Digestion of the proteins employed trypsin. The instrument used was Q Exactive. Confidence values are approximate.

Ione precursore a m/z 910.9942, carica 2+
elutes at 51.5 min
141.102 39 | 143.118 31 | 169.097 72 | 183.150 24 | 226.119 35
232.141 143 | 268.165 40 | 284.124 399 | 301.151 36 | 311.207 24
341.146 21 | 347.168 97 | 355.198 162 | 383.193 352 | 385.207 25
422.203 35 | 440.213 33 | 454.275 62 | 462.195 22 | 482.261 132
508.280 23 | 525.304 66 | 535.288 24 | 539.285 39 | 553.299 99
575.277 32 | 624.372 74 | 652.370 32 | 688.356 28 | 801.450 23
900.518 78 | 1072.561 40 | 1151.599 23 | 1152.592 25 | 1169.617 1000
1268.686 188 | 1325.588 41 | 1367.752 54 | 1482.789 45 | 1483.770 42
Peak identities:
232.141,y2
347.168,y3
462.195,y4
575.277,y5
688.356,y6
801.450,y7
900.518,y8
508.280,y9^2+
1072.561,y10
1169.617,y11
1268.686,y12
1367.752,y13
1482.789,y14
268.165,b3
553.299,b6
652.370,b7
1151.599,y11-H2O
1152.592,y11-NH3
535.288,b6-H2O
143.118,a2
525.304,a6
624.372,a7
141.102,int. PA-CO
169.097,int. PA
284.124,int. PAD
383.193,int. PADV
385.207,int. ADVV
482.261,int. PADVV
Candidate sequences:
#1 GLPADVVPGDVLLLDDGR (0.99)
Molecular formula: C80H133N21O27
Error: +3.2 ppm
Intensity explained: 85%
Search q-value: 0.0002
Measured neutral mass: 1819.974 Da